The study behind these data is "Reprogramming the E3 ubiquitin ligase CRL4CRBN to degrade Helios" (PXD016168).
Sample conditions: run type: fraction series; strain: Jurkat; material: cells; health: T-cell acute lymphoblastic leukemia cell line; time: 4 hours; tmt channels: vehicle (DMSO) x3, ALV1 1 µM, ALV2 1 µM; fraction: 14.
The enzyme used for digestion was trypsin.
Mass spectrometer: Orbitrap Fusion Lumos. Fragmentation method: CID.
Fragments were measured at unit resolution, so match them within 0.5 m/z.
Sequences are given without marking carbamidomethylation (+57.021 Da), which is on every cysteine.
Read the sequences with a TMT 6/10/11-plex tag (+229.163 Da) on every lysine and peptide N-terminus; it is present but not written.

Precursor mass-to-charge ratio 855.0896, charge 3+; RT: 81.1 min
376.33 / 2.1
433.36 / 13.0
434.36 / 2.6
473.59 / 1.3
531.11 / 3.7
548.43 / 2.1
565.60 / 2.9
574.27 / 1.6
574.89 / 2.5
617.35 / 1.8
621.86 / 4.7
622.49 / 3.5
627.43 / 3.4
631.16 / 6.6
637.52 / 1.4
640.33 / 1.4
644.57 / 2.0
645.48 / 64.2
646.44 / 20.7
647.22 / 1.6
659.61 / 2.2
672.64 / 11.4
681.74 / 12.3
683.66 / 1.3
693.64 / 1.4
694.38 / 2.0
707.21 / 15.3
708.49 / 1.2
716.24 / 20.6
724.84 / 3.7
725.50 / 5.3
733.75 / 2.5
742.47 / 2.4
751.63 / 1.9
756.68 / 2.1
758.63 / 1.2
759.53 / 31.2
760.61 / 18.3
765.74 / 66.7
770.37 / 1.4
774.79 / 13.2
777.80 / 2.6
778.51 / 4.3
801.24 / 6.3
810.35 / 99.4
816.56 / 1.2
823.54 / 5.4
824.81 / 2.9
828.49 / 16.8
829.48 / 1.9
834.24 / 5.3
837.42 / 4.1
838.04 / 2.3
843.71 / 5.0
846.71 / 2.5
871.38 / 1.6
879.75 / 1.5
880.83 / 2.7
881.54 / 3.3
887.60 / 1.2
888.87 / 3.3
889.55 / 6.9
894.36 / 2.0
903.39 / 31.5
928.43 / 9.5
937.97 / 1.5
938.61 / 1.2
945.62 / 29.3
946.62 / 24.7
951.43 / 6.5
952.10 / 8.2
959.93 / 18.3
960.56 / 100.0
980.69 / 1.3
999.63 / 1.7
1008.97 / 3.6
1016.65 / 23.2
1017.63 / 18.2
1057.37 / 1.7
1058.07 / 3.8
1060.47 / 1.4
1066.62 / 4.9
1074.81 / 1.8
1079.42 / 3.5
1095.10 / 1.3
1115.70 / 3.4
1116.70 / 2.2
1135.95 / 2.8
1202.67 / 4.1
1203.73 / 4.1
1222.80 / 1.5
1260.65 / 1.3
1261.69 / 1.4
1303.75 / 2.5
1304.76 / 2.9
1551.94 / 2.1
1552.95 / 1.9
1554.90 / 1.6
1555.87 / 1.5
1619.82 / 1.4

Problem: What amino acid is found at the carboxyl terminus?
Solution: Lysine, K.

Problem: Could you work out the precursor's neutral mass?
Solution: 2562.247 Da. Working: subtract the proton mass 1.00728 from the m/z, then multiply by 3.

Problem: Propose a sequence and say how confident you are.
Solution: M[+15.9949]SQSHEDSLTSVAWNPDGK (0.99)

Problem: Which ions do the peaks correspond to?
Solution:
ion	m/z
y13++ or b13++	810.35
b12-H2O++	765.74
y4	645.48
b14++	903.39
y5	759.53
y6	945.62
y7	1016.65
y4 isotope	646.44
b11-H2O++ or b11-NH3++	716.24
y5 isotope	760.61
b15++	959.93
y7 isotope	1017.63
b12++	774.79
y2	433.36
b10++	681.74
b10-H2O++	672.64
b6-NH3 or y6-NH3	928.43
b9-H2O++	621.86
y9	1202.67
b11++	724.84
y8	1115.70
y4-H2O	627.43
y2 isotope	434.36
y10	1303.75
y5-NH3	742.47
y8 isotope	1116.70
y1	376.33
y3	548.43
b9	1260.65

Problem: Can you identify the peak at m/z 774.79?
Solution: m/z 774.79 = b12++; the first 12 residues (MSQSHEDSLTSV), charge 2+.

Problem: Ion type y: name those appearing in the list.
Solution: y1, y2, y3, y4, y5, y6, y7, y8, y9 and y10.

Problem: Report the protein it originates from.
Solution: WD repeat-containing protein 26 (WDR26, Q9H7D7), residues 441 to 459.